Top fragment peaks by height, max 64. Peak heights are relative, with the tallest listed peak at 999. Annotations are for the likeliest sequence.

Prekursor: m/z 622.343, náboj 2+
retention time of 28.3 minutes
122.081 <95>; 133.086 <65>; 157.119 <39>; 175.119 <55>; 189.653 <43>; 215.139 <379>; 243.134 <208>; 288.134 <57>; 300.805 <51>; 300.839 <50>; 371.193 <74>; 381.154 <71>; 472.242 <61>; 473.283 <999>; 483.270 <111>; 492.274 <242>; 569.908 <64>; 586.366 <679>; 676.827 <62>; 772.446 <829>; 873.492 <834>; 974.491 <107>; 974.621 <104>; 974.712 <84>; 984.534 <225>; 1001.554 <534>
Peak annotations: {"175.119": "y1", "215.139": "a2", "243.134": "b2", "288.134": "int. TW", "371.193": "b3", "472.242": "b4", "473.283": "y4", "492.274": "y8-H2O++", "586.366": "y5", "772.446": "y6", "873.492": "y7", "984.534": "y8-NH3", "1001.554": "y8"}
Hits:
* LEQTWLGQIR, 99%
Calculated mass: 1242.6721 Da; Explained intensity: 85%; Backbone bonds with an ion: 6 of 9; Order taken from the database: L1-E2, G7-I9

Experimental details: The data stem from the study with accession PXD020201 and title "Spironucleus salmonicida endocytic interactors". The material is from Spironucleus salmonicida. The sample: extract: native anti-HA co-immunoprecipitation eluate. Protease for the digest: trypsin. Measured on Orbitrap Fusion Lumos.